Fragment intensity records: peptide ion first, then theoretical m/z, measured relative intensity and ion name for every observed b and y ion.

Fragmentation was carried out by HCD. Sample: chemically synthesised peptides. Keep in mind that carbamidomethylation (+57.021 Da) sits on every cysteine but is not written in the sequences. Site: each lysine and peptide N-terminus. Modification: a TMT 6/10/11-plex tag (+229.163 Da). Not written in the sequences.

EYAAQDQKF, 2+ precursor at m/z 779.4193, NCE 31
359.213   37 <b1>
522.276   30 <b2>
523.344   12 <y2>
593.313   37 <b3>
651.403   76 <y3>
664.350   26 <b4>
696.880   46 <b8^2>
766.430   21 <y4>
792.409   23 <b5>
894.488   22 <y5>
907.436   100 <b6>
965.525   35 <y6>
1035.495   12 <b7>
1036.562   35 <y7>
1199.626   46 <y8>

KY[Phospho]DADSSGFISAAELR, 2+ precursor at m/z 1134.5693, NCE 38
175.119   63 <y1>
288.203   68 <y2>
417.246   9 <y3>
488.283   8 <y4>
559.320   15 <y5>
587.428   33 <b1>
646.352   19 <y6>
681.821   11 <b8^2>
755.355   26 <b9^2>
759.436   14 <y7>
811.897   11 <b10^2>
855.413   7 <b11^2>
906.504   8 <y8>
926.450   7 <b13^2>
945.485   39 <b3>
963.526   18 <y9>
1016.522   11 <b4>
1047.513   13 <b15^2>
1050.558   13 <y10>
1131.549   50 <b5>
1137.590   100 <y11>
1252.617   8 <y12>
1323.654   48 <y13>
1438.681   11 <y14>

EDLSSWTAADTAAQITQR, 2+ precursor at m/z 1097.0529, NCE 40
175.119   25 <y1>
303.178   6 <y2>
359.213   23 <b1>
404.225   6 <y3>
474.240   100 <b2>
517.309   5 <y4>
587.324   17 <b3>
645.368   3 <y5>
674.356   21 <b4>
716.405   4 <y6>
760.379   1 <y14^2>
761.388   18 <b5>
787.442   5 <y7>
888.490   33 <y8>
947.467   8 <b6>
1003.517   4 <y9>
1048.515   5 <b7>
1074.554   4 <y10>
1119.552   4 <b8>
1145.591   5 <y11>
1190.589   1 <b9>
1246.639   3 <y12>
1305.616   3 <b10>
1432.718   2 <y13>

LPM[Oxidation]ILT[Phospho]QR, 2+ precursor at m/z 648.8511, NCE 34
175.119   23 <y1>
303.178   36 <y2>
343.254   100 <b1>
587.342   4 <b3>
700.427   5 <b4>
813.511   4 <b5>
954.448   2 <y7>